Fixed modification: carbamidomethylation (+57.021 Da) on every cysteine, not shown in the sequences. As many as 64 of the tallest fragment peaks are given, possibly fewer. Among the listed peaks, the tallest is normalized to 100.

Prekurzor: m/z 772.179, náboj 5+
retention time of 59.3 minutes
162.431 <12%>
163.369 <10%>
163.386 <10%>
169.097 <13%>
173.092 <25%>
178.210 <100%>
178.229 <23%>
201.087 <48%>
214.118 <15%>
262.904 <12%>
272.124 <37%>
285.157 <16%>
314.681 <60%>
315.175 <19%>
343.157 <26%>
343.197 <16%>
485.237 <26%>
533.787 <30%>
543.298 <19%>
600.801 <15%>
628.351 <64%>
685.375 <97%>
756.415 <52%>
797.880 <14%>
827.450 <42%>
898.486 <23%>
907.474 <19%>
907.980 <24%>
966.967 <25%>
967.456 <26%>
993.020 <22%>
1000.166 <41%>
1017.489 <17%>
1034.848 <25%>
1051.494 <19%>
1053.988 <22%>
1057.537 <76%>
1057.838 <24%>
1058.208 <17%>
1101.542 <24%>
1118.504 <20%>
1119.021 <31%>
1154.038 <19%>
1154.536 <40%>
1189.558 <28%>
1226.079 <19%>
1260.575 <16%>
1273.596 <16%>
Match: AEAAAAAMATPARPGEAEDAAERPLQDEPAAAAGPGK[GG]GR
How sure: very likely
Monoisotopic mass: 3855.8558 Da; Intensity explained: 51%; Cleavages seen: 12 of 38; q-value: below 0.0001; Protein: Zinc finger CCHC domain-containing protein 3 (ZCCHC3, Q9NUD5); Residues: 126-164; Precursor neutral mass: 3855.859 Da; Order taken from the database: A1-E2, A7-M8, A9-T10, P11-E28, P29-A30, P35-R39
Marked peaks: [(685.375, "y6+"), (1057.537, "y31+++"), (628.351, "y5+"), (314.681, "y5++"), (756.415, "y7+"), (201.087, "b2+"), (827.450, "y8+"), (1000.166, "y29+++"), (272.124, "b3+"), (533.787, "y11++"), (343.157, "b4+"), (485.237, "b6+"), (173.092, "a2+"), (898.486, "y9+"), (285.157, "internal AAAA"), (343.197, "y6++"), (214.118, "internal AAA"), (169.097, "internal PA")]

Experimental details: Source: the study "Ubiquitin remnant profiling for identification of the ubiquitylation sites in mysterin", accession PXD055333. Sample organism: Homo sapiens. Sample details: strain: HEK293T; material: cells; genotype: mysterin RZ finger mutant (H4509A) overexpression; extract: K-ε-GG ubiquitin remnant peptide enrichment. enzyme=trypsin. For these measurements the instrument was Orbitrap Fusion Lumos and fragmentation was done by HCD.